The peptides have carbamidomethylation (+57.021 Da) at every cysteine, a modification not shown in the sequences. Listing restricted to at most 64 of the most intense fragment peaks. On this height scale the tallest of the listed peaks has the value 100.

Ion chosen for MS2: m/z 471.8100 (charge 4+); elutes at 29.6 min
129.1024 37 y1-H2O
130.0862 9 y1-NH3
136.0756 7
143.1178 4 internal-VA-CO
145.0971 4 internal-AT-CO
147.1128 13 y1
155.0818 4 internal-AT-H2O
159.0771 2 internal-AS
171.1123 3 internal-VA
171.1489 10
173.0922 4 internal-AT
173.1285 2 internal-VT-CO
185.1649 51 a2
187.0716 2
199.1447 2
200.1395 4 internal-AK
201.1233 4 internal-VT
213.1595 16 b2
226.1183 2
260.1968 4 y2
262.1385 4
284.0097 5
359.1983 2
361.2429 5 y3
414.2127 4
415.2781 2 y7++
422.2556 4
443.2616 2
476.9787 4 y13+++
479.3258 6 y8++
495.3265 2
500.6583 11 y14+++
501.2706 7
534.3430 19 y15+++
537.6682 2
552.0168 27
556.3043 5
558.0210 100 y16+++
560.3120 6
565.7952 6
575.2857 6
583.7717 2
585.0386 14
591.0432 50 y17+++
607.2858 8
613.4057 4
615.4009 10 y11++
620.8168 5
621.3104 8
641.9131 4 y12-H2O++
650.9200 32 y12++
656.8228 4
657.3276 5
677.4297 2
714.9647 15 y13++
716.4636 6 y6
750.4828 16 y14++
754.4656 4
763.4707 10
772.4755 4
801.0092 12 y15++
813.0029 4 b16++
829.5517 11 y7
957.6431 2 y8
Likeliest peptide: IVATAKASGKKLQKVTLK
How sure: 90%
Mods: none; Chemical formula: C85H158N24O23; Mass error: +9.4 ppm; Intensity explained: 73%; Protein match: Low density lipoprotein receptor adapter protein 1 (LDLRAP1, Q5SW96); Measured neutral mass: 1883.211 Da; Order not shown by the fragments: S8-K10, Q13-V15

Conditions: The sample is from Homo sapiens. The peptides come from proteins digested with trypsin. The fragments were produced by HCD.